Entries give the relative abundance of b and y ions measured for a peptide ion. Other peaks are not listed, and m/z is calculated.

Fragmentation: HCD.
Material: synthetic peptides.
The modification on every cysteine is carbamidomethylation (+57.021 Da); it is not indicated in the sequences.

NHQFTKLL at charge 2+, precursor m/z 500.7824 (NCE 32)
132.102 = 16% = y(1), 245.186 = 42% = y(2),
252.109 = 100% = b(2), 314.646 = 2% = b(5)(2+),
373.281 = 10% = y(3), 378.693 = 6% = b(6)(2+),
380.168 = 37% = b(3), 435.235 = 37% = b(7)(2+),
443.761 = 19% = y(7)(2+), 474.329 = 6% = y(4),
527.236 = 30% = b(4), 621.397 = 9% = y(5),
628.284 = 50% = b(5), 749.456 = 13% = y(6),
756.379 = 28% = b(6), 869.463 = 6% = b(7)

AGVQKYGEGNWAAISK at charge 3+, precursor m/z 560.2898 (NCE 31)
129.066 = 16% = b(2), 147.113 = 19% = y(1),
228.134 = 38% = b(3), 234.145 = 83% = y(2),
338.195 = 8% = y(6)(2+), 347.229 = 32% = y(3),
356.193 = 11% = b(4), 418.266 = 65% = y(4),
484.288 = 5% = b(5), 489.303 = 100% = y(5),
502.743 = 4% = b(10)(2+), 595.783 = 8% = b(11)(2+),
631.302 = 2% = b(12)(2+), 647.351 = 9% = b(6),
662.338 = 41% = y(12)(2+), 675.382 = 54% = y(6),
704.373 = 7% = b(7), 726.367 = 23% = y(13)(2+),
775.902 = 9% = y(14)(2+), 789.425 = 11% = y(7),
804.412 = 33% = y(15)(2+), 833.415 = 10% = b(8),
846.447 = 30% = y(8), 890.437 = 12% = b(9),
975.489 = 6% = y(9), 1004.480 = 27% = b(10),
1032.511 = 24% = y(10), 1195.574 = 29% = y(11),
1323.669 = 4% = y(12)

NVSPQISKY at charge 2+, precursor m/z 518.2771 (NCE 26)
182.081 = 10% = y(1), 214.119 = 39% = b(2),
301.151 = 9% = b(3), 310.176 = 3% = y(2),
368.205 = 10% = y(6)(2+), 397.208 = 7% = y(3),
411.721 = 9% = y(7)(2+), 510.292 = 5% = y(4),
638.351 = 2% = y(5), 639.346 = 3% = b(6),
726.378 = 2% = b(7), 735.404 = 40% = y(6),
822.436 = 100% = y(7)

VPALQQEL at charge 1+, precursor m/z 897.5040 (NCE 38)
132.102 = 18% = y(1), 197.128 = 71% = b(2),
261.145 = 5% = y(2), 268.166 = 100% = b(3),
381.250 = 36% = b(4), 389.203 = 4% = y(3),
509.308 = 20% = b(5), 637.367 = 4% = b(6),
798.436 = 5% = y(7)

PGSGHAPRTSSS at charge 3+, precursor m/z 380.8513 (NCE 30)
106.050 = 18% = y(1), 155.081 = 4% = b(2),
193.082 = 6% = y(2), 218.601 = 85% = b(5)(2+),
242.114 = 3% = b(3), 254.119 = 9% = b(6)(2+),
299.135 = 7% = b(4), 317.661 = 3% = y(6)(2+),
380.696 = 3% = b(8)(2+), 421.709 = 9% = y(8)(2+),
431.220 = 3% = b(9)(2+), 436.194 = 28% = b(5),
450.220 = 5% = y(9)(2+), 474.736 = 8% = b(10)(2+),
493.736 = 5% = y(10)(2+), 507.231 = 5% = b(6),
518.252 = 5% = b(11)(2+), 522.247 = 23% = y(11)(2+),
537.263 = 3% = y(5), 634.315 = 100% = y(6),
705.353 = 33% = y(7)

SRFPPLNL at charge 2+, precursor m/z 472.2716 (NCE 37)
132.102 = 18% = y(1), 244.140 = 18% = b(2),
244.634 = 14% = b(4)(2+), 246.145 = 9% = y(2),
293.161 = 3% = b(5)(2+), 391.209 = 100% = b(3),
456.282 = 2% = y(4), 488.262 = 9% = b(4),
585.314 = 3% = b(5), 698.398 = 19% = b(6),
812.441 = 9% = b(7)

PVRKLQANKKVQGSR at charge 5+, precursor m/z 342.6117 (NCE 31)
160.090 = 2% = y(3)(2+), 175.119 = 24% = y(1),
177.118 = 2% = b(3)(2+), 197.128 = 4% = b(2),
224.119 = 1% = y(4)(2+), 241.166 = 5% = b(4)(2+),
262.151 = 26% = y(2), 297.708 = 7% = b(5)(2+),
319.172 = 100% = y(3), 329.861 = 2% = y(9)(3+),
337.701 = 15% = y(6)(2+), 345.886 = 2% = b(9)(3+),
353.230 = 18% = b(3), 361.737 = 5% = b(6)(2+),
388.584 = 7% = b(10)(3+), 397.256 = 10% = b(7)(2+),
401.748 = 18% = y(7)(2+), 421.607 = 2% = b(11)(3+),
447.231 = 46% = y(4), 452.941 = 1% = y(12)(3+),
454.277 = 5% = b(8)(2+), 458.770 = 9% = y(8)(2+),
481.325 = 8% = b(4), 494.288 = 7% = y(9)(2+),
518.325 = 7% = b(9)(2+), 546.299 = 45% = y(5),
594.409 = 3% = b(5), 674.394 = 18% = y(6),
722.467 = 2% = b(6), 802.489 = 2% = y(7),
907.547 = 1% = b(8)

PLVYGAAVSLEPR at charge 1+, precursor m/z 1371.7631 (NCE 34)
175.119 = 12% = y(1), 211.144 = 10% = b(2),
272.172 = 100% = y(2), 310.213 = 18% = b(3),
473.276 = 4% = b(4), 514.298 = 5% = y(4),
530.297 = 5% = b(5), 601.330 = 20% = y(5),
672.372 = 24% = b(7), 700.399 = 4% = y(6),
771.440 = 15% = b(8), 858.472 = 6% = b(9),
899.495 = 4% = y(9), 1100.599 = 9% = b(11)